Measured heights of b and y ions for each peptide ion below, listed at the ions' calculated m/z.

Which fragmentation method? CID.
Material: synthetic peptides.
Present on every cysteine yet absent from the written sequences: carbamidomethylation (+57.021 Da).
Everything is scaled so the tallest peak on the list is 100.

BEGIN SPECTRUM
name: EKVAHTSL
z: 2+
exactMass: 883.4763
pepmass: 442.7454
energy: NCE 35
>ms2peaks
[627.3461,100] (y6)
[377.1981,75] (b7++)
[378.2242,50] (y7++)
[457.2405,50] (y4)
[528.2776,50] (y5)
[219.1339,25] (y2)
[565.3093,25] (b5)
END SPECTRUM

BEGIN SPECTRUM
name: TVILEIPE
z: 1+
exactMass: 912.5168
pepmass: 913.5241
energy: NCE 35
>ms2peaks
[556.3341,100] (b5)
[358.1973,55] (y3)
[669.4182,15] (b6)
[600.3239,11] (y5)
[427.2915,9] (b4)
[487.2399,8] (y4)
[713.4080,7] (y6)
[314.2074,6] (b3)
[766.4709,1] (b7)
END SPECTRUM

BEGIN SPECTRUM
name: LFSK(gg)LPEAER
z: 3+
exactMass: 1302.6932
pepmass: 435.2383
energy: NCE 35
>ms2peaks
[301.1506,100] (y5++)
[522.2776,73] (y8++)
[601.2940,39] (y5)
[703.4138,26] (b5)
[352.2105,21] (b5++)
[261.1598,20] (b2)
[595.8118,14] (y9++)
[375.1987,12] (y3)
[504.2412,10] (y4)
[357.6927,5] (y6++)
[400.7369,5] (b6++)
[478.7616,5] (y7++)
[465.2582,4] (b7++)
[590.3297,4] (b4)
[175.1190,3] (y1)
[348.1918,3] (b3)
[304.1616,2] (y2)
[714.3781,2] (y6)
[295.6685,1] (b4++)
[500.7767,1] (b8++)
[565.2980,1] (b9++)
END SPECTRUM

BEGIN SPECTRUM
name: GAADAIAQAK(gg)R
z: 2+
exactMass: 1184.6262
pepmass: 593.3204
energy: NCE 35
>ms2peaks
[687.3896,100] (y5)
[616.3525,38] (y4)
[488.2939,30] (y3)
[800.4737,29] (y6)
[499.2511,26] (b6)
[417.2568,18] (y2)
[570.2882,17] (b7)
[386.1670,16] (b5)
[493.7725,15] (y8++)
[1011.5218,12] (b10)
[529.2911,11] (y9++)
[871.5108,11] (y7)
[315.1299,10] (b4)
[698.3468,9] (b8)
[769.3839,9] (b9)
[564.8096,7] (y10++)
[175.1190,3] (y1)
[986.5378,3] (y8)
[200.1030,2] (b3)
[436.2591,2] (y7++)
[400.7405,1] (y6++)
END SPECTRUM

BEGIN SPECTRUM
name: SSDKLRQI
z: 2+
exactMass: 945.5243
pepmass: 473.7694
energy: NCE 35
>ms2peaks
[529.3456,100] (y4)
[408.2221,91] (b7++)
[416.2616,80] (y3)
[386.7374,72] (y6++)
[418.1932,60] (b4)
[329.2239,52] (y5++)
[430.2534,31] (y7++)
[772.4676,23] (y6)
[687.3784,22] (b6)
[657.4406,21] (y5)
[531.2773,19] (b5)
[175.0713,7] (b2)
[290.0983,5] (b3)
[344.1928,5] (b6++)
[260.1605,4] (y2)
[815.4370,4] (b7)
END SPECTRUM

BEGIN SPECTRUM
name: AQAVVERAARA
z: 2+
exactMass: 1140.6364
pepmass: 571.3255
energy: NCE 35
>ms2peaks
[535.8069,100] (y10++)
[526.8016,21] (b10++)
[544.3314,8] (y5)
[271.1401,7] (b3)
[471.7776,5] (y9++)
[200.1030,4] (b2)
[272.6693,4] (y5++)
[896.4948,4] (b9)
[370.2085,3] (b4)
[388.2303,3] (y4)
[754.4206,3] (b7)
[436.2591,2] (y8++)
[469.2769,2] (b5)
[598.3195,2] (b6)
[772.4424,2] (y7)
[317.1932,1] (y3)
[386.7249,1] (y7++)
[413.2325,1] (b8++)
[448.7511,1] (b9++)
END SPECTRUM

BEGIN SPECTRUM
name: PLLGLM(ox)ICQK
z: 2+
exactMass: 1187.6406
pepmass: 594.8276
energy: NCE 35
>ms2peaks
[978.5111,100] (y8)
[865.4270,96] (y7)
[489.7592,35] (y8++)
[211.1441,34] (b2)
[695.3215,32] (y5)
[435.2020,23] (y3)
[548.2861,19] (y4)
[914.4838,18] (b8)
[324.2282,17] (b3)
[808.4056,16] (y6)
[754.4532,15] (b7)
[494.3337,14] (b5)
[381.2496,10] (b4)
[546.3012,10] (y9++)
[641.3691,10] (b6)
[1042.5424,9] (b9)
[1091.5951,8] (y9)
[275.1714,3] (y2)
[404.7064,3] (y6++)
[433.2172,1] (y7++)
END SPECTRUM

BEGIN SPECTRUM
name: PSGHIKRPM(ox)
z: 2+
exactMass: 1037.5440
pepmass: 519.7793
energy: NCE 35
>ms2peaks
[492.2565,100] (b5)
[547.3021,100] (y4)
[427.7369,75] (y7++)
[419.2071,65] (y3)
[471.2529,65] (y8++)
[660.3862,55] (y5)
[399.2262,50] (y6++)
[379.1725,45] (b4)
[776.4526,30] (b7)
[263.1060,25] (y2)
[166.0532,15] (y1)
[620.3515,15] (b6)
[797.4451,15] (y6)
[388.7299,10] (b7++)
[437.2563,10] (b8++)
[854.4665,10] (y7)
[941.4985,5] (y8)
END SPECTRUM